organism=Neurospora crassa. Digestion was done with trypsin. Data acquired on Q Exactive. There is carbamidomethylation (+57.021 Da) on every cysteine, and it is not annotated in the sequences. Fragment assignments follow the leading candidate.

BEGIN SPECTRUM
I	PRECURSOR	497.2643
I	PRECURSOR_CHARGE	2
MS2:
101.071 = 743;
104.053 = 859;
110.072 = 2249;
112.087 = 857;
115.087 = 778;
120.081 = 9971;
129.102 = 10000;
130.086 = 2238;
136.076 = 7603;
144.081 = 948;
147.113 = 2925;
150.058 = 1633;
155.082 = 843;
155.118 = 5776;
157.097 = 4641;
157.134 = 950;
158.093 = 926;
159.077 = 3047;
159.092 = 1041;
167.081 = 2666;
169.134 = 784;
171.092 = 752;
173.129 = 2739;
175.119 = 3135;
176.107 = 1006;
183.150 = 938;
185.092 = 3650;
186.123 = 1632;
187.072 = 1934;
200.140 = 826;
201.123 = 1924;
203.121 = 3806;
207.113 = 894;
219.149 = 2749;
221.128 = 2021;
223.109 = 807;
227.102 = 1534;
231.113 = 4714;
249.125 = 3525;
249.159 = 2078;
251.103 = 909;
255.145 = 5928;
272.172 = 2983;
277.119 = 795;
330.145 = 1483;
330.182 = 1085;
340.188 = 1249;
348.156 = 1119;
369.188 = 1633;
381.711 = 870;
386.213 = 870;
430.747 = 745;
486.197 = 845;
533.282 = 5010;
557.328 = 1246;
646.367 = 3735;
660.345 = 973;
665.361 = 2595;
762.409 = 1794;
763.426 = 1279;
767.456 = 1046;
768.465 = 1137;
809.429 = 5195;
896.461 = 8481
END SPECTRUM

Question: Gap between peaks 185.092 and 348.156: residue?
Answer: The difference is 163.064, which corresponds to tyrosine (Y), residue mass 163.063.

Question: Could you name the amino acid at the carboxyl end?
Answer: It is arginine (R).

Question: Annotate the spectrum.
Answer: [(120.081, "Imm-F"), (896.461, "y7"), (136.076, "Imm-Y"), (255.145, "y2-NH3"), (809.429, "y6"), (533.282, "y4"), (157.097, "a2"), (646.367, "y5"), (185.092, "b2"), (175.119, "y1"), (272.172, "y2"), (167.081, "b2-H2O"), (369.188, "y3-NH3"), (330.145, "b3-H2O"), (348.156, "b3"), (158.093, "y1-NH3"), (251.103, "int(SY)"), (386.213, "y3"), (112.087, "Imm-R-NH3"), (223.109, "int(SY-CO)")]

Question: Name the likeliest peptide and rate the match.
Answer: PSYLFNPR (confidence 99%)

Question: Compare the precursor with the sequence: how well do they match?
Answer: Computed m/z 497.2613, giving +6.1 ppm error.

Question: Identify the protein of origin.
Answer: eIF-2-alpha kinase activator GCN1 (NCU05803, Q7S5P0), residues 553 to 560.